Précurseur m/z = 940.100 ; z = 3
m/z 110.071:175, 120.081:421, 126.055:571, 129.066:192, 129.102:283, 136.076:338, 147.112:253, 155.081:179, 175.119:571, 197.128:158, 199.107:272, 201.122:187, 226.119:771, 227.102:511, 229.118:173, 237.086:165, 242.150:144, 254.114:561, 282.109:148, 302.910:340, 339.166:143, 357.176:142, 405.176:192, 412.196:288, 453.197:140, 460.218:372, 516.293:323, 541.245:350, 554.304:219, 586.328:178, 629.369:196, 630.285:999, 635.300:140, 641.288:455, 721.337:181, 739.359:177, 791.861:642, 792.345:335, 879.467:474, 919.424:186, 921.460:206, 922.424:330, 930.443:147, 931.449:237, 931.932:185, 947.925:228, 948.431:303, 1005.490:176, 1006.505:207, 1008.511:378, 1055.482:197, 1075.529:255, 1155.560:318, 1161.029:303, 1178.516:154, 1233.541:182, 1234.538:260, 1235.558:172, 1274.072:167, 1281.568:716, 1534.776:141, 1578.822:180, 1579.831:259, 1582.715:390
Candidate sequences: {"(+42.01)-TQPEPESLGPGTPGFPEQEEDELHR": "90%"}
Elemental formula: C121H180N32O46
Cleavages seen: 9 of 24
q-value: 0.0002
Protein's organism: Homo sapiens
Measured neutral mass: 2817.278 Da
Residues whose order the peaks leave open: T1-Q2, P3-E4, P5-L8, P10-T12, P13-F15, P16-E17, Q18-D21, E22-H24
Peak assignments:
- 110.071: immonium H
- 120.081: immonium F
- 175.119: y1+
- 254.114: b2-H2O+
- 453.197: int PEPE
- 554.304: y4+
- 641.288: y10++
- 791.861: y13++
- 919.424: y16++
- 947.925: y17++
- 948.431: y17++ M+1
- 1055.482: y8+
- 1161.029: y21++
- 1274.072: y23++
- 1281.568: y10+
- 1582.715: y13+

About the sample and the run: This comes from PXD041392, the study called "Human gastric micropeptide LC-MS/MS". Organism(s): Homo sapiens. Sample details: extract: 3-10 kDa ultrafiltration fraction. For digestion, trypsin was used. MS instrument: Orbitrap Fusion Lumos | fragmentation: HCD.